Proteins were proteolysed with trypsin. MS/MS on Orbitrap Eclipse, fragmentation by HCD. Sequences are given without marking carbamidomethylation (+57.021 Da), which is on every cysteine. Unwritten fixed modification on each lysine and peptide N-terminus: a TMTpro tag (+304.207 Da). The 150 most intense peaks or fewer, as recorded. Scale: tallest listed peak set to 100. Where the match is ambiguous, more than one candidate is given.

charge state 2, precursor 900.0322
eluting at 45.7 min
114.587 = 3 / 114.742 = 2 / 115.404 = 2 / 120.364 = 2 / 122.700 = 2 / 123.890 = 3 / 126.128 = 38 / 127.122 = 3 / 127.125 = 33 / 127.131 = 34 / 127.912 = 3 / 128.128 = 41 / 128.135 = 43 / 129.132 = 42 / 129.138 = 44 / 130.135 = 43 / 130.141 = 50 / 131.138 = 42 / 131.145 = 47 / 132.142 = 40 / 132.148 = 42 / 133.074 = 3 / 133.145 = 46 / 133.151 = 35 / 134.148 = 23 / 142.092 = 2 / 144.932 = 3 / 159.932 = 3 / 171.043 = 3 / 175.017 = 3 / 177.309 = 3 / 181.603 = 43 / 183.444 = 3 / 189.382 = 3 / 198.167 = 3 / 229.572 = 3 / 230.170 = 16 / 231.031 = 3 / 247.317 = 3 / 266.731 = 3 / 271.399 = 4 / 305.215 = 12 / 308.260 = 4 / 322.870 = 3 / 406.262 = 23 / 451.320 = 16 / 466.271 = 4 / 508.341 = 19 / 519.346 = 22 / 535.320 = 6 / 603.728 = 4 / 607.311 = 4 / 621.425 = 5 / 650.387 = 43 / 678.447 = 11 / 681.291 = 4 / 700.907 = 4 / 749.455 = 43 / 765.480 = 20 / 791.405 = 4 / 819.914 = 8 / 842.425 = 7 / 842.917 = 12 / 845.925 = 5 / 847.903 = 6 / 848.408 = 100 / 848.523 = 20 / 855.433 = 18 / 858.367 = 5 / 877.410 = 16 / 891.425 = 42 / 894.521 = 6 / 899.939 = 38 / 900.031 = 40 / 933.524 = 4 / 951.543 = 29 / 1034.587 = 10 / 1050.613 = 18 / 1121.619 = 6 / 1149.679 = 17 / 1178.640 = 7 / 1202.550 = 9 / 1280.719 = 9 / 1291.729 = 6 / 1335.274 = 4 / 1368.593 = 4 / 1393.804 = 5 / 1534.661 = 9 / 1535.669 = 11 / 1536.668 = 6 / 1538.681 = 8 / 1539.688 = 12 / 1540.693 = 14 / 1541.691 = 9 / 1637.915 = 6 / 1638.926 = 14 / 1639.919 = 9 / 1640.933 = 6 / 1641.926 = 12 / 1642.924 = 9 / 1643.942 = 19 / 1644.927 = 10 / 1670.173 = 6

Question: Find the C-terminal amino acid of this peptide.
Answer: Lysine [K].

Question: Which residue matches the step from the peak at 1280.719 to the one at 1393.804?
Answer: For a gap of 113.085, the match is leucine or isoleucine (L/I), with residue mass 113.084.

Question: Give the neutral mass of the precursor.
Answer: That works out to 1798.050 Da: (m/z − 1.00728) × 2.

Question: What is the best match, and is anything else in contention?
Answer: TLMVVGESGLGK
How sure: firm, 99%
Alternative assignments: none

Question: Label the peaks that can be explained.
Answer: [(451.320, "y1"), (508.341, "y2"), (621.425, "y3"), (678.447, "y4"), (765.480, "y5"), (894.521, "y6"), (951.543, "y7"), (1050.613, "y8"), (1149.679, "y9"), (1280.719, "y10"), (1393.804, "y11"), (406.262, "b1"), (519.346, "b2"), (650.387, "b3"), (749.455, "b4"), (848.523, "b5"), (1034.587, "b7"), (1121.619, "b8"), (1178.640, "b9"), (1291.729, "b10"), (933.524, "y7-H2O"), (900.031, "precursor++"), (305.215, "tag ion"), (126.128, "reporter ion"), (127.122, "reporter ion"), (127.125, "reporter ion"), (127.131, "reporter ion"), (128.128, "reporter ion"), (128.135, "reporter ion"), (129.132, "reporter ion"), (129.138, "reporter ion"), (130.135, "reporter ion"), (130.141, "reporter ion"), (131.138, "reporter ion"), (131.145, "reporter ion"), (132.142, "reporter ion"), (132.148, "reporter ion"), (133.145, "reporter ion"), (133.151, "reporter ion"), (134.148, "reporter ion")]